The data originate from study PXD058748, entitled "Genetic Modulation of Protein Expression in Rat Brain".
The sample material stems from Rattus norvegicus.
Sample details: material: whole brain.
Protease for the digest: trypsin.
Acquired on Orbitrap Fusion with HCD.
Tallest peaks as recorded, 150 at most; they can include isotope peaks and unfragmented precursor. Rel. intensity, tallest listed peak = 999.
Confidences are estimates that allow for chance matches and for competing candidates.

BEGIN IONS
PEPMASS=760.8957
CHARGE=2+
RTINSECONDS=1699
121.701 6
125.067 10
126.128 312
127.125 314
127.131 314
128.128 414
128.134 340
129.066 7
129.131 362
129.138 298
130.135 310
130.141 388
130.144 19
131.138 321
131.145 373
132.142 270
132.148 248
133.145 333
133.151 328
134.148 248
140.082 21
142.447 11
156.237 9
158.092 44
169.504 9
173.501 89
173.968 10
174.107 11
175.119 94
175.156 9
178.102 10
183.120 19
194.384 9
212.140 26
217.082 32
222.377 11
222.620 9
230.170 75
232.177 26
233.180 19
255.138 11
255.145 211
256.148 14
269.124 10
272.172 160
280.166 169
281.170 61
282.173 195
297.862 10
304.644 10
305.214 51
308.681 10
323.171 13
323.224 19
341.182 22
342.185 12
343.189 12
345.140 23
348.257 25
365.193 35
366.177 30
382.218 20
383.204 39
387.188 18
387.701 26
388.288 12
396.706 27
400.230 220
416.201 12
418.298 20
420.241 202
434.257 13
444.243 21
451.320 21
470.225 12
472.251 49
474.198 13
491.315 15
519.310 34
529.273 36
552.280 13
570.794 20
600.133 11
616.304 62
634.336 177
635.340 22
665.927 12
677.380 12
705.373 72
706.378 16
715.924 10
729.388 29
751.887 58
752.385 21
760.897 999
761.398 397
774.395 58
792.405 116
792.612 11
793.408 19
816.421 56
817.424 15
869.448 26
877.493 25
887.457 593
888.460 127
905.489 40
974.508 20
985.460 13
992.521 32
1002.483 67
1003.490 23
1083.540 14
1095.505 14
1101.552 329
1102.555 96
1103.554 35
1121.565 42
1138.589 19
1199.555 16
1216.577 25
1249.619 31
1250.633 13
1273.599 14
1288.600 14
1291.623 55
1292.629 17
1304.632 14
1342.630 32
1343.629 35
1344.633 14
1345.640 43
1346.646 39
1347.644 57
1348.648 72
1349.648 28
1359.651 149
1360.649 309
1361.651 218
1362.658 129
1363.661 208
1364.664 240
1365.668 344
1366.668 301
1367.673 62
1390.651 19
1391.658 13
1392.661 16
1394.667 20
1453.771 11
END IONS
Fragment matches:
175.119 y1 +R
272.172 y2 +P
400.230 y3 +Q
529.273 y4 +E
616.304 y5 +S
729.388 y6 +L
816.421 y7 +S
887.457 y8 +A
1002.483 y9 +D
1101.552 y10 +V
420.241 b1 +(tmtpro)-D
519.310 b2 +V
634.336 b3 +D
705.373 b4 +A
792.405 b5 +S
905.489 b6 +L
992.521 b7 +S
1121.565 b8 +E
1249.619 b9 +Q
158.092 y1-NH3
255.145 y2-NH3
382.218 y3-H2O
383.204 y3-NH3
869.448 y8-H2O
985.460 y9-NH3
1083.540 y10-H2O
774.395 b5-H2O
974.508 b7-H2O
491.315 a2
677.380 a4
877.493 a6
751.887 prec-H2O++
760.897 prec++
217.082 int(SE)
345.140 int(SEQ)
387.188 int(DASL)
305.214 intact tag
126.128 tag reporter
127.125 tag reporter
127.131 tag reporter
128.128 tag reporter
128.134 tag reporter
129.131 tag reporter
129.138 tag reporter
130.135 tag reporter
130.141 tag reporter
130.144 tag reporter
131.138 tag reporter
131.145 tag reporter
132.142 tag reporter
132.148 tag reporter
133.145 tag reporter
133.151 tag reporter
134.148 tag reporter
256.148 y2-NH3 isotope
635.340 b3 isotope
706.378 b4 isotope
752.385 prec-H2O++ isotope
761.398 prec++ isotope
793.408 b5 isotope
817.424 y7 isotope
888.460 y8 isotope
1003.490 y9 isotope
1102.555 y10 isotope
1103.554 y10 2nd isotope
Rank 1: (tmtpro)-DVDASLSEQPR
Probability: 0.99
Mods: a TMTpro tag on the N-terminus; Elemental formula: C57[13C]7H106N16[15N]2O24; Calculated monoisotopic mass: 1519.7803 Da; Precursor error: -2.3 ppm; Intensity explained: 72%; Neutral mass: 1519.777 Da; Residues the ladder does not order: none